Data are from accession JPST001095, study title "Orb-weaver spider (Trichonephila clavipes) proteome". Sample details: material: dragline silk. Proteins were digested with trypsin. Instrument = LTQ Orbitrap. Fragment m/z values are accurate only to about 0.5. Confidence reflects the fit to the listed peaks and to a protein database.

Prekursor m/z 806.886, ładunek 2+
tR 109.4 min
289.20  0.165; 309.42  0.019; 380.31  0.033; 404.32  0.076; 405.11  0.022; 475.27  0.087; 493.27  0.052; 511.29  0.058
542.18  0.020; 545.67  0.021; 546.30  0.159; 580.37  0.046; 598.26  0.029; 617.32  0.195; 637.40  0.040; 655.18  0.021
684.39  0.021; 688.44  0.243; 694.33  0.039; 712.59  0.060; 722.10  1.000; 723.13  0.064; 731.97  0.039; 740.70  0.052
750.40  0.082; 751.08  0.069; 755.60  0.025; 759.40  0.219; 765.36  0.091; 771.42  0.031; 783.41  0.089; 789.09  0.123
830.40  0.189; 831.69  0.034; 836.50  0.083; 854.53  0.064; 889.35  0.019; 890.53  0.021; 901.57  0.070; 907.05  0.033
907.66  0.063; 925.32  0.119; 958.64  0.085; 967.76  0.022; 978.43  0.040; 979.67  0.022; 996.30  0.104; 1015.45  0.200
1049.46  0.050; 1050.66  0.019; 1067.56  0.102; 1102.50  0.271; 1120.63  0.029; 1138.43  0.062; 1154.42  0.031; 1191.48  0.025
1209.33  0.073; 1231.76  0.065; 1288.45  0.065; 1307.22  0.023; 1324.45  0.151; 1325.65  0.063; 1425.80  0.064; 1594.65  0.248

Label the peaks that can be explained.
  404.32 y(5)
  475.27 y(6)
  493.27 b(6)-H2O
  511.29 b(6)
  546.30 y(7)
  580.37 b(7)-H2O
  598.26 b(7)
  617.32 y(8)
  637.40 b(8)-H2O
  655.18 b(8)
  684.39 a(9)
  688.44 y(9)
  694.33 b(9)-H2O
  759.40 y(10)
  765.36 b(10)-H2O
  783.41 b(10)
  830.40 y(11)
  836.50 b(11)-H2O
  854.53 b(11)
  901.57 y(12)
  907.66 b(12)-H2O
  925.32 b(12)
  958.64 y(13)
  978.43 b(13)-H2O
  996.30 b(13)
  1015.45 y(14)
  1049.46 b(14)-H2O
  1067.56 b(14)
  1102.50 y(15)
  1120.63 b(15)-H2O
  1138.43 b(15)
  1191.48 b(16)-H2O
  1231.76 y(16)
  1288.45 y(17)

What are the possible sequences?
LGPGGESGGAAAAAAAAAADG (0.99)

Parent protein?
Major ampullate spidroin 3B variant 1 (MaSp3B1, A0A8X6WL15), residues 2454 to 2474 (other genes whose proteins hold it: 1).

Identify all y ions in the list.
y5, y6, y7, y8, y9, y10, y11, y12, y13, y14, y15, y16 and y17.

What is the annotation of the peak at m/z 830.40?
That peak, m/z 830.40, is y(11): the last 11 residues (AAAAAAAAADG), charge 1+.

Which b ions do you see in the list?
b6, b7, b8, b10, b11, b12, b13, b14 and b15.